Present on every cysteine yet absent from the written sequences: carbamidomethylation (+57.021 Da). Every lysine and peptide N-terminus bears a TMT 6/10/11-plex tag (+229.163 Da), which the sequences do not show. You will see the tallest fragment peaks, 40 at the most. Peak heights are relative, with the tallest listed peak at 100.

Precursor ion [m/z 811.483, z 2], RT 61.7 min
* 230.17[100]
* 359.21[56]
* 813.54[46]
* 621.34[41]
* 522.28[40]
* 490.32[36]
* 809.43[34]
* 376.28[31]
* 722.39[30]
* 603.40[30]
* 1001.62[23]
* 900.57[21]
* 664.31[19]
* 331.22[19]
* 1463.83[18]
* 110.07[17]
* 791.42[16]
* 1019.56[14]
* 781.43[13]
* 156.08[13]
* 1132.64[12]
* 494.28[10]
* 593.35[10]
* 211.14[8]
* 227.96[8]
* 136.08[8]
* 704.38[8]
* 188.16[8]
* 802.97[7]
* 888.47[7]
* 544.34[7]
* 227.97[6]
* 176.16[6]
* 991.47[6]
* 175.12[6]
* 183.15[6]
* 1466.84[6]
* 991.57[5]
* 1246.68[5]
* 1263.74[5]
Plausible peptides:
1. EYVTSPIINK | very strong
Modifications: only the fixed ones
Matched intensity: 84%
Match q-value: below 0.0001
Source protein: ATP synthase subunit O, mitochondrial (ATPsynO, Q24439)
Position in protein: 72-81
Neutral mass: 1620.951 Da
Marked peaks:
136.08: Y immonium
183.15: internal PI-CO
211.14: internal PI
230.17: tag ion
331.22: a1
359.21: b1
376.28: y1
490.32: y2
494.28: a2
522.28: b2
593.35: a3
603.40: y3
621.34: b3
704.38: b4-H2O
722.39: b4
781.43: a5
791.42: b5-H2O
802.97: parent-NH3^2+
809.43: b5
813.54: y5
888.47: b6-H2O
900.57: y6
991.57: a7
1001.62: y7
1019.56: b7
1132.64: b8
1246.68: b9
1263.74: y9

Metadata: Sample: Drosophila melanogaster. Experimental condition: material: embryos; time: 18-24 h after egg laying; extract: anti-HA immunoprecipitation; mixed conditions: BRWD3-HA IP and Oregon-R control IP, 3 replicates each. Enzymatic digestion was performed using trypsin. Spectra were acquired by HCD fragmentation; the instrument was Orbitrap Fusion.